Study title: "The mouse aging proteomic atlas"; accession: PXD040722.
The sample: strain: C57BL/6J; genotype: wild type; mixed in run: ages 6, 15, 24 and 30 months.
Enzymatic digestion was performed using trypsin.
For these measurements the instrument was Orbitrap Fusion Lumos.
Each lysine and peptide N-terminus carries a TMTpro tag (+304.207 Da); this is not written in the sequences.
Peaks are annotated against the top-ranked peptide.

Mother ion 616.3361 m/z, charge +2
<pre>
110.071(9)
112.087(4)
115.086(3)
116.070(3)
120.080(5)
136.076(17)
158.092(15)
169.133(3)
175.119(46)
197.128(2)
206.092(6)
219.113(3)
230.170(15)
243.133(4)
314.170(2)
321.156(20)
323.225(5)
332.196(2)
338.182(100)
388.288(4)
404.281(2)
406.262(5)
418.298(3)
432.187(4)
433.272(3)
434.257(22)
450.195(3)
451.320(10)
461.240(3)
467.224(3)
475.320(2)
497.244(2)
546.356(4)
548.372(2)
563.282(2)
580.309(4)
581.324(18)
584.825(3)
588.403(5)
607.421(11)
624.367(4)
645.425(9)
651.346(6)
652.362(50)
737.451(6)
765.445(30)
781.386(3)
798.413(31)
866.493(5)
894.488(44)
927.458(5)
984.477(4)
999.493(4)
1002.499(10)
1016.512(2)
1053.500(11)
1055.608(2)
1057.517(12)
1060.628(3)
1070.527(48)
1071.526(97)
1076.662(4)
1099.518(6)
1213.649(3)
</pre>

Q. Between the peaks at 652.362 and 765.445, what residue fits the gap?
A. The interval measures 113.083 and matches leucine or isoleucine (L/I), residue mass 113.084.

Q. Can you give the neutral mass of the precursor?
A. A neutral mass of 1230.658 Da follows from (m/z − 1.00728) × 2.

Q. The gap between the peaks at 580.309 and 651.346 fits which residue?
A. The two peaks differ by 71.037; this matches alanine (A), residue mass 71.037.

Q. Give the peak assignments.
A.
ion	m/z
y1	175.12
y2	338.18
y3	467.22
y4	580.31
y5	651.35
y6	798.41
b1	434.26
b2	581.32
b3	652.36
b4	765.45
b5	894.49
y1-NH3	158.09
y2-NH3	321.16
y3-NH3	450.20
y4-NH3	563.28
y6-NH3	781.39
a1	406.26
a3	624.37
a4	737.45
a5	866.49
FA internal	219.11
LE internal	243.13
ALE internal	314.17
FAL internal	332.20
FALE internal	461.24
imm. R-NH3	112.09
imm. F	120.08
imm. Y	136.08

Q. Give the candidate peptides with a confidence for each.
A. {"EFALEYR": "99%"}

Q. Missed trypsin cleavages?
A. No missed sites.

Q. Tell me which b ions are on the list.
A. b1, b2, b3, b4 and b5.